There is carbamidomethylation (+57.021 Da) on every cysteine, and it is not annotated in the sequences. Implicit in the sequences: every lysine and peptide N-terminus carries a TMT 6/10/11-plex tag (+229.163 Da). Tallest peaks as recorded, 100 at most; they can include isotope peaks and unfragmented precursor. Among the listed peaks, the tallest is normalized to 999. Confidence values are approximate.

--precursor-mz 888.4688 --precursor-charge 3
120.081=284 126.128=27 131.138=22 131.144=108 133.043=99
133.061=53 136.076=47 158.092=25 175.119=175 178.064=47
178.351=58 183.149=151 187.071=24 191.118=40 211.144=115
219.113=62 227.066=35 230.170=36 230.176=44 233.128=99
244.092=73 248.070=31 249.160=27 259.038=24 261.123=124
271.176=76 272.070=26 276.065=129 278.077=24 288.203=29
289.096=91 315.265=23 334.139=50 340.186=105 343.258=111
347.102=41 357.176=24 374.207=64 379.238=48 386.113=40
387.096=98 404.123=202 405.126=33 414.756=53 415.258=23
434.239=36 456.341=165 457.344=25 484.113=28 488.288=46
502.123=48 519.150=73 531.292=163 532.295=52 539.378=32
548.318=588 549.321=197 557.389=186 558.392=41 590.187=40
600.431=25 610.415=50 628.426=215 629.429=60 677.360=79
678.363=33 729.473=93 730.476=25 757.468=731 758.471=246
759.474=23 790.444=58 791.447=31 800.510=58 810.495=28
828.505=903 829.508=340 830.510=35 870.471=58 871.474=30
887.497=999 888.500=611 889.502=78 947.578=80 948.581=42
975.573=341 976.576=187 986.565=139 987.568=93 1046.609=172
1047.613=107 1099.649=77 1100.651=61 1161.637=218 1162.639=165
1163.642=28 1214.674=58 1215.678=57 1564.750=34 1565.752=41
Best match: LLTAEAFADCQDLVPLEPYLR - 99%
Mods: only the fixed ones; Monoisotopic mass: 2662.3879 Da; Mass error: -1.3 ppm; Cleavages seen: 17 of 20; Protein match: Mucin-2 (MUC2, Q02817); Organism: Homo sapiens; Measured neutral mass: 2662.385 Da
Marked peaks: 120.081 imm(F), 126.128 reporter, 131.138 reporter, 131.144 reporter, 133.043 imm(C(cam)), 136.076 imm(Y), 158.092 y1-NH3+, 175.119 y1+, 183.149 int(PL-CO), 187.071 int(AD), 191.118 int(AF-CO), 211.144 int(PL), 219.113 int(AF), 230.170 whole tag, 233.128 int(PY-CO), 244.092 int(QD), 248.070 int(DC-CO), 261.123 int(PY), 271.176 y2-NH3+, 276.065 int(DC), 288.203 y2+, 289.096 int(CQ), 315.265 a1+, 334.139 int(FAD), 340.186 int(PLE), 343.258 b1+, 347.102 int(ADC), 357.176 int(QDL), 374.207 int(PYL), 404.123 int(DCQ), 405.126 int(DCQ) 13C, 434.239 y3-NH3+, 456.341 b2+, 457.344 b2+ 13C, 519.150 int(DCQD), 531.292 y4-NH3+, 532.295 y4-NH3+ 13C, 539.378 b3-H2O+, 548.318 y4+, 549.321 y4+ 13C, 557.389 b3+, 558.392 b3+ 13C, 600.431 a4+, 610.415 b4-H2O+, 628.426 b4+, 629.429 b4+ 13C, 677.360 y5+, 678.363 y5+ 13C, 729.473 a5+, 730.476 a5+ 13C, 757.468 b5+, 758.471 b5+ 13C, 759.474 b5+ 13C2, 790.444 y6+, 791.447 y6+ 13C, 800.510 a6+, 810.495 b6-H2O+, 828.505 b6+, 829.508 b6+ 13C, 830.510 b6+ 13C2, 870.471 y7-NH3+, 871.474 y7-NH3+ 13C, 947.578 a7+, 948.581 a7+ 13C, 975.573 b7+, 976.576 b7+ 13C, 986.565 y8+, 987.568 y8+ 13C, 1046.609 b8+, 1047.613 b8+ 13C, 1099.649 y9+, 1100.651 y9+ 13C, 1161.637 b9+, 1162.639 b9+ 13C, 1163.642 b9+ 13C2, 1214.674 y10+, 1215.678 y10+ 13C, 1564.750 b12+, 1565.752 b12+ 13C

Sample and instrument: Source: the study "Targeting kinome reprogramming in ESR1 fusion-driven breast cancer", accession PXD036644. The study's record names Homo sapiens and Mus musculus. Proteolysis was carried out with trypsin. Recorded with HCD fragmentation (instrument: LTQ Orbitrap).